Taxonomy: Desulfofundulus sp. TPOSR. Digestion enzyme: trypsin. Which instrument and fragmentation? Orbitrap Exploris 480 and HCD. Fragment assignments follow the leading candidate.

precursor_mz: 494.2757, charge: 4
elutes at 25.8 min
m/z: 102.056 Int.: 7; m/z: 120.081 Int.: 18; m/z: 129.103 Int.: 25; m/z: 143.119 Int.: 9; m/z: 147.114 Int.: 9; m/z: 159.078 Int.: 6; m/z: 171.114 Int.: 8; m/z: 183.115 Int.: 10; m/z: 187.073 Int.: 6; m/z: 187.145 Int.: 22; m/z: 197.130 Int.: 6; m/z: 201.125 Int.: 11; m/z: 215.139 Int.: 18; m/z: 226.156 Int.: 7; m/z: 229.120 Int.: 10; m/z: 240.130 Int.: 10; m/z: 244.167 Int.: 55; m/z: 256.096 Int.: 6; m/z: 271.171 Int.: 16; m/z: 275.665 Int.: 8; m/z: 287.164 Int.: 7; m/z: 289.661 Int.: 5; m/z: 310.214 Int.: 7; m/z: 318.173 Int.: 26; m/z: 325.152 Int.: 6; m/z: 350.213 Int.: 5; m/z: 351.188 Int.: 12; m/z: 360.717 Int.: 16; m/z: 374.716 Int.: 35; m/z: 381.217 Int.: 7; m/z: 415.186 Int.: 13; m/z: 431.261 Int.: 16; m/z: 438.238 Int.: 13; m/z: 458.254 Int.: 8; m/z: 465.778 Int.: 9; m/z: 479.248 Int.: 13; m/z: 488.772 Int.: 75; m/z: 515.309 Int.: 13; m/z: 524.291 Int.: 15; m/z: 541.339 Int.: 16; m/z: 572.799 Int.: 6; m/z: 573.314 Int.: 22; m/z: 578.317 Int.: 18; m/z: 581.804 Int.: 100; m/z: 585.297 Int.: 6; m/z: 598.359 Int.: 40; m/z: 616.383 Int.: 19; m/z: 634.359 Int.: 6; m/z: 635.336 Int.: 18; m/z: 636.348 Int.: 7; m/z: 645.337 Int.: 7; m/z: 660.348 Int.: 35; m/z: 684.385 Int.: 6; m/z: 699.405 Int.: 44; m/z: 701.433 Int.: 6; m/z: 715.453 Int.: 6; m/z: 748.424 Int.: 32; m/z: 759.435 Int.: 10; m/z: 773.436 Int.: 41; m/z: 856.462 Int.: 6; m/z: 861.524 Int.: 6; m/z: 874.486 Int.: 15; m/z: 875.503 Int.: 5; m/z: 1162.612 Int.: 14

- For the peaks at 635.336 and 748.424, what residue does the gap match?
  The residue mass of leucine or isoleucine (L/I) is 113.084, which matches the gap of 113.088.

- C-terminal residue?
  K = lysine.

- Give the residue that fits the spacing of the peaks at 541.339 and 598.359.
  gap=57.020; residue=glycine (G); residue mass=57.021

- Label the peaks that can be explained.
  147.11 y_1, 244.17 y_2, 541.34 y_5, 271.17 y_5++, 598.36 y_6, 699.41 y_7, 351.19 b_3, 479.25 b_4, 240.13 b_4++, 578.32 b_5, 289.66 b_5++, 635.34 b_6, 318.17 b_6++, 748.42 b_7, 374.72 b_7++, 431.26 b_8++, 488.77 b_9++, 524.29 b_10++, 1162.61 b_11, 581.80 b_11++, 129.10 y_1-H2O, 226.16 y_2-H2O, 572.80 b_11-H2O++, 143.12 int(GI-CO), 159.08 int(TG), 171.11 int(GI), 183.12 int(SI-H2O), 187.07 int(DA), 187.15 int(IT-CO), 197.13 int(IT-H2O), 201.13 int(SI), 215.14 int(IT), 229.12 int(LD), 415.19 int(LDAD)

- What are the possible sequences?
  RGHQVGILDADITGPSIPK
Match confidence: 0.99
Other possibilities: -

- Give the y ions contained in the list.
  y1, y2, y5, y6 and y7.